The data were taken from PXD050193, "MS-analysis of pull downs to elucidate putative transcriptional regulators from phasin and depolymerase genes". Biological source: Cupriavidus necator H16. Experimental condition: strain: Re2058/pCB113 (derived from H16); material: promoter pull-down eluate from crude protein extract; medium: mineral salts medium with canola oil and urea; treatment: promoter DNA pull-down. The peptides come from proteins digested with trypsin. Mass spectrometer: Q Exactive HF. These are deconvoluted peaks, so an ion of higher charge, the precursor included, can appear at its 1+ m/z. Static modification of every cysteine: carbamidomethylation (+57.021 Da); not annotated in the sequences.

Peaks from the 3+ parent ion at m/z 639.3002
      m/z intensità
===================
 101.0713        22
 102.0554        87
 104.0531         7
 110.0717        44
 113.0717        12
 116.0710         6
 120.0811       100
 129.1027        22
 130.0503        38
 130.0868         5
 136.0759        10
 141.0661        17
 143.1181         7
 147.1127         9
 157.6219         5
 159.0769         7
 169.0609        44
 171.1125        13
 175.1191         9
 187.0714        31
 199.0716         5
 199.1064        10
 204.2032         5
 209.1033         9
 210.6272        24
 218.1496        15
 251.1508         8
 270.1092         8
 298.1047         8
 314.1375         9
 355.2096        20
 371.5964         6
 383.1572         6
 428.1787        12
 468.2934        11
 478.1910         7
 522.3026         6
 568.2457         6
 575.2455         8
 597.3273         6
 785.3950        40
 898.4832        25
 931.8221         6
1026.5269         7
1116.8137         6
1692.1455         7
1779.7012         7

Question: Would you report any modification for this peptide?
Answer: None.

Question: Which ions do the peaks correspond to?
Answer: 147.1127 -> y1 +K, 218.1496 -> y2 +A, 355.2096 -> y3 +H, 468.2934 -> y4 +L, 597.3273 -> y5 +E, 785.3950 -> y7 +GM, 898.4832 -> y8 +L, 1026.5269 -> y9 +Q, 187.0714 -> b2 +EG, 129.1027 -> y1-H2O, 130.0868 -> y1-NH3, 169.0609 -> b2-H2O, 298.1047 -> b3-H2O, 102.0554 -> a1, 159.0769 -> a2, 143.1181 -> internal-LG-CO, 171.1125 -> internal-LG, 199.1064 -> internal-PT, 209.1033 -> internal-HA, 251.1508 -> internal-LH, 428.1787 -> internal-PTDN, 478.1910 -> internal-TDNF, 575.2455 -> internal-PTDNF, 101.0713 -> imm. Q, 104.0531 -> imm. M, 110.0717 -> imm. H, 120.0811 -> imm. F

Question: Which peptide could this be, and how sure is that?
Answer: EGEPTDNFQLGMELHAK
Confidence: 99%
Other possibilities: none found

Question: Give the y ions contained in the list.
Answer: y1, y2, y3, y4, y5, y7, y8 and y9.